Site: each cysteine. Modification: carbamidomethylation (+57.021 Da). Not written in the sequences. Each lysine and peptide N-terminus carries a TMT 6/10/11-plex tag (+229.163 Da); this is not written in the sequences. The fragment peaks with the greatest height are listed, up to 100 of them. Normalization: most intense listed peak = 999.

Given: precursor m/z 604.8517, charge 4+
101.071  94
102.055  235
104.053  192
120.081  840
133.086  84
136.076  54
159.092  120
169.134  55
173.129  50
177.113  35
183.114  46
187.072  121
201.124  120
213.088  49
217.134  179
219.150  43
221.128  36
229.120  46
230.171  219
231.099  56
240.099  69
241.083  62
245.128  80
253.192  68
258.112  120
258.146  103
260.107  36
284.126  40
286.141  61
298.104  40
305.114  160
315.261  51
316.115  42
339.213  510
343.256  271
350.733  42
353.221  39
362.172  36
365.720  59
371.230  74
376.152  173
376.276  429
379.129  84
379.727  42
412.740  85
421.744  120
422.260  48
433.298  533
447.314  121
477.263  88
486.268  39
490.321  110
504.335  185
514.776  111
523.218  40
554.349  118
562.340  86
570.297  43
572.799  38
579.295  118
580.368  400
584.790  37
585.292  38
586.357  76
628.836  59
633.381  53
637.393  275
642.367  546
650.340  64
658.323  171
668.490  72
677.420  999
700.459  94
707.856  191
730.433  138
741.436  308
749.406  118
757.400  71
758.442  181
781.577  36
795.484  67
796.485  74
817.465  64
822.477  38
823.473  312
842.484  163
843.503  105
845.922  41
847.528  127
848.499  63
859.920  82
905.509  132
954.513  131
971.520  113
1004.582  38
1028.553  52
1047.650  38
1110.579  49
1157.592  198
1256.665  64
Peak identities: 376.276 (y1 +K), 433.298 (y2 +G), 580.368 (y3 +F), 677.420 (y4 +P), 339.213 (y4 2+), 847.528 (y6 +GL), 1047.650 (y8 +SL), 343.256 (b1 +L), 642.367 (b4 +PSD), 741.436 (b5 +V), 842.484 (b6 +T), 971.520 (b7 +E), 1028.553 (b8 +G), 1157.592 (b9 +E), 1256.665 (b10 +V), 315.261 (a1), 173.129 (internal-VT-CO), 183.114 (internal-VT-H2O), 187.072 (internal-EG), 201.124 (internal-VT), 213.088 (internal-TE-H2O), 217.134 (internal-PF-CO), 229.120 (internal-EV), 231.099 (internal-TE), 245.128 (internal-PF), 258.146 (internal-SLG), 286.141 (internal-GEV), 298.104 (internal-EGE-H2O), 316.115 (internal-EGE), 371.230 (internal-ISLG), 102.055 (imm(E)), 120.081 (imm(F)), 230.171 (cleaved tag)
Candidate sequences:
- LPSDVTEGEVISLGLPFGK - 99%
Modified residues: only the fixed ones
Molecular formula: C105[13C]8H184N22[15N]2O33
Theoretical neutral mass: 2415.3667 Da
Source protein: Polypyrimidine tract-binding protein 1 (Ptbp1, Q00438)
Residues: 65-83
Species: Rattus norvegicus
Precursor neutral mass: 2415.378 Da

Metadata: Species sampled: Rattus norvegicus. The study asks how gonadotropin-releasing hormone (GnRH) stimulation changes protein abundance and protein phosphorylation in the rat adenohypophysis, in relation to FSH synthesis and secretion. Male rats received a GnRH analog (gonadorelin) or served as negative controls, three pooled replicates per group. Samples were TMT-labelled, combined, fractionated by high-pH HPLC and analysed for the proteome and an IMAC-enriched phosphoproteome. Sample conditions: material: adenohypophysis; multiplexed conditions: negative control and GnRH (gonadorelin) treated. For digestion, trypsin was used. Fragment spectra were generated by HCD and measured on Q Exactive HF.